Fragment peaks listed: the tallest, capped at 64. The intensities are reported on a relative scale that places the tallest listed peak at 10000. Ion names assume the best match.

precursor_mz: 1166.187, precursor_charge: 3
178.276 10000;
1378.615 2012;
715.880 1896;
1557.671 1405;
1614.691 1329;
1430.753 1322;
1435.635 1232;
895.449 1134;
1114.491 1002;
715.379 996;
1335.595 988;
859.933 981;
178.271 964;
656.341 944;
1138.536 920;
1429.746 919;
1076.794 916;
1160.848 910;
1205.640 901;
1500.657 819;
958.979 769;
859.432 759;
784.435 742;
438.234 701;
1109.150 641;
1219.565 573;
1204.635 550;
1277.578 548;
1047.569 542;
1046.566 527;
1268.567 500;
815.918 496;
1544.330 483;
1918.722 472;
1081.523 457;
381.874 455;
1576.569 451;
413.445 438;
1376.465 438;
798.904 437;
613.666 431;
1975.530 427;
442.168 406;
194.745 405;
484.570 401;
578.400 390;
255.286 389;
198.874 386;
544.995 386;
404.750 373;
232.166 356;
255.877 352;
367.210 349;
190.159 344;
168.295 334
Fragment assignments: 438.234: y(3) +YQK; 656.341: y(5) +AF; 784.435: y(6) +K; 1046.566: y(8) +YV; 1204.635: y(10) +SA; 1429.746: y(12) +PQ; 715.379: y(12)++; 815.918: y(14)++ +SN; 859.432: y(15)++ +S; 958.979: y(18)++ +GAA; 1219.565: y(22)++; 1268.567: y(23)-NH3++; 859.933: y(15)++ isotope; 1047.569: y(8) isotope; 1430.753: y(12) isotope
Sequence: GVLNDENSDDYDNEGAASSNPQSAYVKAFYQK
P(correct): 90%
Backbone bonds with an ion: 10 of 31 | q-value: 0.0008 | Protein: Structural maintenance of chromosomes protein 1 (SMC1, P32908) | Residues: 69-100 | Order not fixed by the main ion series: G1-D10, Y11-E14, G15-A17, S19-N20, P21-Q22, S23-A24, Y25-V26, A28-F29, Y30-K32

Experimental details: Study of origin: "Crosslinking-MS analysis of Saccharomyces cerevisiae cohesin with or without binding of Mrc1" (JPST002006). Taxonomy: Saccharomyces cerevisiae. The sample: material: purified proteins (cohesin, Tof1-Csm3, Chl1); treatment: with Mrc1; extract: size exclusion chromatography crosslink enrichment; fraction: SEC fraction 7. Proteins were subjected to digestion with trypsin. The spectra were recorded on Orbitrap Fusion Lumos.